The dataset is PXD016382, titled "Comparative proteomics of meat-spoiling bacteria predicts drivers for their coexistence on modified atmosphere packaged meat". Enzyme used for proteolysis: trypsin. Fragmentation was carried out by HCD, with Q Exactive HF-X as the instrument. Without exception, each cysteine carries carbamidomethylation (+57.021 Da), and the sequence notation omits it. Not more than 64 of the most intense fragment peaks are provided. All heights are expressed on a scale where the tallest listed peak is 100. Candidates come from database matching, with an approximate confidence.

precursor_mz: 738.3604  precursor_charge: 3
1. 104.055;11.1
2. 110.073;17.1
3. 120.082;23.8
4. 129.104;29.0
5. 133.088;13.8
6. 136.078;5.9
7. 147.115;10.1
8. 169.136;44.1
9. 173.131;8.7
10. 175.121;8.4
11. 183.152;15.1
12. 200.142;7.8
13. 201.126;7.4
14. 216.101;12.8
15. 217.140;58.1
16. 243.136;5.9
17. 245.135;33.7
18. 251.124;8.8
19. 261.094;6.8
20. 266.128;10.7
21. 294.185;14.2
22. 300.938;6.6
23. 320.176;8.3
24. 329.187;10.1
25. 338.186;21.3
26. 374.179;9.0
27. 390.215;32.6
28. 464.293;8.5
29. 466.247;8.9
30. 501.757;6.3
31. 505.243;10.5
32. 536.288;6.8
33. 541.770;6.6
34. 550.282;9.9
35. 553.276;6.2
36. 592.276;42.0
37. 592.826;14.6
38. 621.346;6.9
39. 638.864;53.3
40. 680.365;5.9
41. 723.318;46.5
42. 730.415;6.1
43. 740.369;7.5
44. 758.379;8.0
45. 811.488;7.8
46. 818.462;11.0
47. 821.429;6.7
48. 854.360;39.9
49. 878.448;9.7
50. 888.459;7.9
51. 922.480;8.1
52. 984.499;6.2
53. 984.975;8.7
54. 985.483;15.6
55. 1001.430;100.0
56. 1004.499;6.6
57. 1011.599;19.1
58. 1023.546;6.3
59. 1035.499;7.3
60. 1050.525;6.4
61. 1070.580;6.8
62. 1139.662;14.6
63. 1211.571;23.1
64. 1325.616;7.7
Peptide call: LMESLDAKNPIFMMSDSGAR - very high
Chemical formula: C93H153N25O31S3
Calculated mass: 2212.0326 Da
Error: +12.1 ppm
Measured neutral mass: 2212.059 Da
Fragment annotation:
1. 104.055;11.1 <Imm-M>
2. 110.073;17.1 <?>
3. 120.082;23.8 <Imm-F>
4. 129.104;29.0 <?>
5. 133.088;13.8 <?>
6. 136.078;5.9 <?>
7. 147.115;10.1 <?>
8. 169.136;44.1 <?>
9. 173.131;8.7 <?>
10. 175.121;8.4 <y1>
11. 183.152;15.1 <?>
12. 200.142;7.8 <internal-AK>
13. 201.126;7.4 <?>
14. 216.101;12.8 <internal-SGA>
15. 217.140;58.1 <a2>
16. 243.136;5.9 <?>
17. 245.135;33.7 <b2>
18. 251.124;8.8 <?>
19. 261.094;6.8 <internal-ME>
20. 266.128;10.7 <?>
21. 294.185;14.2 <?>
22. 300.938;6.6 <?>
23. 320.176;8.3 <?>
24. 329.187;10.1 <?>
25. 338.186;21.3 <?>
26. 374.179;9.0 <b3>
27. 390.215;32.6 <y4>
28. 464.293;8.5 <?>
29. 466.247;8.9 <?>
30. 501.757;6.3 <b9 2+>
31. 505.243;10.5 <y5>
32. 536.288;6.8 <?>
33. 541.770;6.6 <b10-NH3 2+>
34. 550.282;9.9 <b10 2+>
35. 553.276;6.2 <?>
36. 592.276;42.0 <y6>
37. 592.826;14.6 <?>
38. 621.346;6.9 <?>
39. 638.864;53.3 <?>
40. 680.365;5.9 <b12 2+>
41. 723.318;46.5 <y7>
42. 730.415;6.1 <?>
43. 740.369;7.5 <?>
44. 758.379;8.0 <?>
45. 811.488;7.8 <?>
46. 818.462;11.0 <?>
47. 821.429;6.7 <?>
48. 854.360;39.9 <y8>
49. 878.448;9.7 <?>
50. 888.459;7.9 <b8>
51. 922.480;8.1 <?>
52. 984.499;6.2 <b9-H2O>
53. 984.975;8.7 <y18 2+>
54. 985.483;15.6 <b9-NH3>
55. 1001.430;100.0 <y9>
56. 1004.499;6.6 <?>
57. 1011.599;19.1 <?>
58. 1023.546;6.3 <?>
59. 1035.499;7.3 <?>
60. 1050.525;6.4 <?>
61. 1070.580;6.8 <?>
62. 1139.662;14.6 <?>
63. 1211.571;23.1 <y11>
64. 1325.616;7.7 <y12>
Another precursor seems to contribute: SIHQSIFTVGIFK (2+), giving y1 (147.12), b2 (201.13), y2 (294.19), b3 (338.19), y4 (464.29), b4 (466.25), b5 (553.28), y9 (1011.60), b10 (1070.58), y10 (1139.66)